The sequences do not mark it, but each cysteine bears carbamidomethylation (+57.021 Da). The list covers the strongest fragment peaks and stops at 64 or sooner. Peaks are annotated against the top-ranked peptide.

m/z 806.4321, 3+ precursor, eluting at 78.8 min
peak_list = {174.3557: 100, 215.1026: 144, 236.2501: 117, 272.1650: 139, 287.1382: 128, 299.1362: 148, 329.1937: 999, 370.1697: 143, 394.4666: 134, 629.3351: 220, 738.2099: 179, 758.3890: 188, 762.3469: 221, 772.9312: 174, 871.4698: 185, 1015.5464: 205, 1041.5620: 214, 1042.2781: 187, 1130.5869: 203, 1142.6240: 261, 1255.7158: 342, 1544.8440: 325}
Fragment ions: y3 = 329.1937, y6 = 629.3351, y7 = 758.3890, y8 = 871.4698, y10 = 1041.5620, y11 = 1142.6240, y12 = 1255.7158, y15 = 1544.8440, y15++ = 772.9312, y20++ = 1015.5464, b4-H2O = 299.1362, b5-H2O = 370.1697, int DV = 215.1026, int TGAG = 287.1382
Ranking: {"SATGAGDVTIAAFLTGLLEGKDPGR": "90%"}
PTMs: none
Chemical formula: C105H173N29O36
From protein: Kinase, PfkB family (ANACAC_03118, B0MI06)
Protein's organism: Anaerostipes caccae
Order not fixed by the main ion series: S1-A5, G6-I10, A11-F13, G16-L17, G20-D22, P23-R25

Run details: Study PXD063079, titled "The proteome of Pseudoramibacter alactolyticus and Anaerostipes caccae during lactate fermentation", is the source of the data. Species listed for the study: Anaerostipes caccae and Pseudoramibacter alactolyticus. Experimental condition: material: cells; time: mid-exponential phase. Peptides were generated by digestion with trypsin. Note that the data were acquired on Q Exactive with HCD fragmentation.